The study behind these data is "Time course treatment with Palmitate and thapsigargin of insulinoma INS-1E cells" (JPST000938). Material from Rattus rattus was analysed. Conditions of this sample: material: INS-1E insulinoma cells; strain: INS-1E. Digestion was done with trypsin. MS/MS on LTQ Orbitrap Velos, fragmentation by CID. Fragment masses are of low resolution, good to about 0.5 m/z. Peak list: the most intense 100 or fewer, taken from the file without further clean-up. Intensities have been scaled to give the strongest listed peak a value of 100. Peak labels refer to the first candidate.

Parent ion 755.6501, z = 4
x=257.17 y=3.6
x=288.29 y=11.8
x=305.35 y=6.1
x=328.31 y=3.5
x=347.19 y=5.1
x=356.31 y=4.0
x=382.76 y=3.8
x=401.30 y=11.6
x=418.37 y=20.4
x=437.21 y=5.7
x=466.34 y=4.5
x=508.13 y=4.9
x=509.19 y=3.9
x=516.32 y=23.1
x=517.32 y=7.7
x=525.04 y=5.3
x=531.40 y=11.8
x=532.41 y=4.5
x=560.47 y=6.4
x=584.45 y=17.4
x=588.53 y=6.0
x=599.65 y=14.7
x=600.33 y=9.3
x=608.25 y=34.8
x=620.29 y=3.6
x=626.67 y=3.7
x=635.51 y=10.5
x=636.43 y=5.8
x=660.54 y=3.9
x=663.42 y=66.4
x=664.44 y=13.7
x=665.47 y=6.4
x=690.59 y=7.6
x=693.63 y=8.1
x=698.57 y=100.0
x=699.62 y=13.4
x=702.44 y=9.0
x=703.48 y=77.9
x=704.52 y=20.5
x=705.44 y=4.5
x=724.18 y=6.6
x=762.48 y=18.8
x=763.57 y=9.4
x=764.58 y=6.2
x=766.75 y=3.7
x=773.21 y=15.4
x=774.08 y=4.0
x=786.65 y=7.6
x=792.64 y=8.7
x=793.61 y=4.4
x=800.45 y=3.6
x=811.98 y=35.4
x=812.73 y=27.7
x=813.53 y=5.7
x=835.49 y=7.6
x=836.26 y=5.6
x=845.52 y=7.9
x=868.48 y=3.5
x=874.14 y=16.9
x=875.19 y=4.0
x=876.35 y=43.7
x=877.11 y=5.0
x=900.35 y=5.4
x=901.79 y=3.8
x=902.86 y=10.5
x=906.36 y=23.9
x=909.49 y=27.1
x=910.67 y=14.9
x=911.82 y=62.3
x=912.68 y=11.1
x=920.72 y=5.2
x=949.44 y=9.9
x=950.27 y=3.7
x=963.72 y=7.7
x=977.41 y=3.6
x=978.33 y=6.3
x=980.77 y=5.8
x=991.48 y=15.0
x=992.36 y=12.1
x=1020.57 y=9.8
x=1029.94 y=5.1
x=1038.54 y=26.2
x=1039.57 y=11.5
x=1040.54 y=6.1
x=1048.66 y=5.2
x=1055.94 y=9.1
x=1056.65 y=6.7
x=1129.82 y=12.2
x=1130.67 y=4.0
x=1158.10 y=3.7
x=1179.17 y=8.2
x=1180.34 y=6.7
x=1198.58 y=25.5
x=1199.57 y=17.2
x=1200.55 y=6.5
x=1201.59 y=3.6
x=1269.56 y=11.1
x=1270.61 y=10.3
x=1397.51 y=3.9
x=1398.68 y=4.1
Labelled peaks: 288.29 is y2 +LR, 401.30 is y3 +I, 516.32 is y4 +D, 663.42 is y5 +M(ox), 762.48 is y6 +V, 909.49 is y7 +M(ox), 1038.54 is y8 +E, 1198.58 is y9 +C(cam), 1269.56 is y10 +A, 635.51 is y10++, 773.21 is y16+++, 418.37 is b1 +(itraq8)-I, 531.40 is b2 +I, 588.53 is b3 +G, 703.48 is b4 +D, 800.45 is b5 +P, 963.72 is b6 +Y, 698.57 is b7++ +K(itraq8), 811.98 is b9++ +VQ, 876.35 is b10++ +Q, 911.82 is b11++ +A, 991.48 is b12++ +C(cam), 1055.94 is b13++ +E, 1129.82 is b14++ +M(ox), 1179.17 is b15++ +V, 560.47 is a3, 517.32 is y4 iso1, 532.41 is b2 iso1, 664.44 is y5 iso1, 704.52 is b4 iso1, 910.67 is y7 iso1, 1039.57 is y8 iso1, 1199.57 is y9 iso1, 1270.61 is y10 iso1
Interpretation: (itraq8)-IIGDPYK(itraq8)VQQAC(cam)EM(ox)VM(ox)DILR - 99%
Modified residues: an iTRAQ 8-plex tag on the N-terminus, an iTRAQ 8-plex tag on K7, carbamidomethylation on C12, oxidation on M14 and oxidation on M16
Elemental formula: C117[13C]14H219N33[15N]2O39S3
Monoisotopic mass: 3018.5802 Da
Explained intensity: 61%
Backbone bonds with an ion: 17 of 19
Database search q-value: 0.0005
Order not shown by the fragments: V8-Q9, L19-R20